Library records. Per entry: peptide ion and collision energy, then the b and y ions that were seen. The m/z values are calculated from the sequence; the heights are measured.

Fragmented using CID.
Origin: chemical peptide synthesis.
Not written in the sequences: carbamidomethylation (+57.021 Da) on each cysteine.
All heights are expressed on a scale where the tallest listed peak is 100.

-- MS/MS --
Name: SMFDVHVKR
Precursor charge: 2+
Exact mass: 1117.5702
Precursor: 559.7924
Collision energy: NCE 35
mz,Relative intensity,annotation
175.119,39,y(1)
219.080,8,b(2)
270.174,1,y(4)²⁺
319.708,13,y(5)²⁺
359.155,3,b(6)²⁺
366.148,4,b(3)
377.222,5,y(6)²⁺
402.282,17,y(3)
450.756,58,y(7)²⁺
481.175,11,b(4)
516.276,100,y(8)²⁺
539.341,37,y(4)
580.244,2,b(5)
638.410,24,y(5)
717.302,9,b(6)
753.437,19,y(6)
816.371,12,b(7)
900.505,23,y(7)
944.466,46,b(8)

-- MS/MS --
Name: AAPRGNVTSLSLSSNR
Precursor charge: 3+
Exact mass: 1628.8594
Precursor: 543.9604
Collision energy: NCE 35
mz,Relative intensity,annotation
175.119,2,y(1)
227.132,2,b(5)²⁺
232.117,1,y(4)²⁺
240.134,2,b(3)
284.154,3,b(6)²⁺
289.162,7,y(2)
332.175,2,y(6)²⁺
333.688,2,b(7)²⁺
376.194,39,y(3)
384.212,10,b(8)²⁺
388.717,5,y(7)²⁺
396.235,3,b(4)
427.728,9,b(9)²⁺
432.233,7,y(8)²⁺
453.257,3,b(5)
463.226,100,y(4)
482.757,6,y(9)²⁺
484.270,33,b(10)²⁺
527.786,46,b(11)²⁺
532.291,58,y(10)²⁺
567.300,14,b(6)
576.310,45,y(5)
584.328,53,b(12)²⁺
589.312,3,y(11)²⁺
627.844,36,b(13)²⁺
663.342,53,y(6)
666.368,9,b(7)
671.360,12,b(14)²⁺
695.873,2,y(13)²⁺
728.381,5,b(15)²⁺
744.400,11,y(14)²⁺
767.416,7,b(8)
776.426,6,y(7)
854.448,6,b(9)
863.458,6,y(8)
964.506,1,y(9)
967.532,4,b(10)
1054.564,1,b(11)
1063.574,1,y(10)
1167.648,1,b(12)

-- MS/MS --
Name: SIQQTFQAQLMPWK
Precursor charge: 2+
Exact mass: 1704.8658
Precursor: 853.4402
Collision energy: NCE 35
mz,Relative intensity,annotation
329.182,2,b(3)
333.192,5,y(2)
430.245,100,y(3)
437.236,1,y(7)²⁺
457.241,2,b(4)
501.265,1,y(8)²⁺
558.288,9,b(5)
561.285,50,y(4)
625.324,2,y(10)²⁺
674.369,19,y(5)
689.353,5,y(11)²⁺
705.357,8,b(6)
753.382,30,y(12)²⁺
802.428,17,y(6)
833.415,13,b(7)
873.465,19,y(7)
904.452,8,b(8)
1001.524,18,y(8)
1032.511,11,b(9)
1145.595,37,b(10)
1148.592,20,y(9)
1249.640,12,y(10)
1276.635,73,b(11)
1373.688,2,b(12)
1377.698,8,y(11)
1505.757,1,y(12)
1559.767,6,b(13)
1618.841,1,y(13)